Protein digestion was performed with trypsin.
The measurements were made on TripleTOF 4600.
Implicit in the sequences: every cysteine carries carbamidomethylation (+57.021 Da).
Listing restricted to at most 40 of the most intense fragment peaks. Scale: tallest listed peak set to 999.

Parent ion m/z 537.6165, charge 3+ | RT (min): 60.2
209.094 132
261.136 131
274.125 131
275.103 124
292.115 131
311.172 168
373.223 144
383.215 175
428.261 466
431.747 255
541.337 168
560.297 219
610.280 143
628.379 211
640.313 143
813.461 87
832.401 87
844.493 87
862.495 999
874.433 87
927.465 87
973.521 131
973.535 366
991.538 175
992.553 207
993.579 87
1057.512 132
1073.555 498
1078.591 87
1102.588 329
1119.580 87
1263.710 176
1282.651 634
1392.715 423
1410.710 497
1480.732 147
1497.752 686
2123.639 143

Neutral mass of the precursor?
1609.828 Da, obtained as 3 × (m/z − 1.00728).

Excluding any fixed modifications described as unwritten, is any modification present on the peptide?
No reportable modification.

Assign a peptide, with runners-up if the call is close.
LSQYQEPHSLPGVR
Estimated probability: 99%

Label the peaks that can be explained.
862.495 = y8+ | 1497.752 = y13+ | 1282.651 = y11+ | 1410.710 = y12+ | 428.261 = y4+ | 1392.715 = y12-H2O+ | 431.747 = y8++ | 560.297 = y10++ | 628.379 = y6+ | 383.215 = y7++ | 991.538 = y9+ | 311.172 = b3-H2O+ | 541.337 = y5+ | 1480.732 = y13-NH3+ | 973.521 = y9-H2O+ | 844.493 = y8-H2O+ | 1119.580 = y10+

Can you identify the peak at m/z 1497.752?
Ion y13+ is the peak at m/z 1497.752: the last 13 residues (SQYQEPHSLPGVR), charge 1+.

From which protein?
Propionyl-CoA carboxylase alpha chain, mitochondrial (pcca.L, A0A1L8HH71), residues 413 to 426.

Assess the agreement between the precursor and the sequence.
+4.0 ppm, based on a calculated m/z of 537.6144.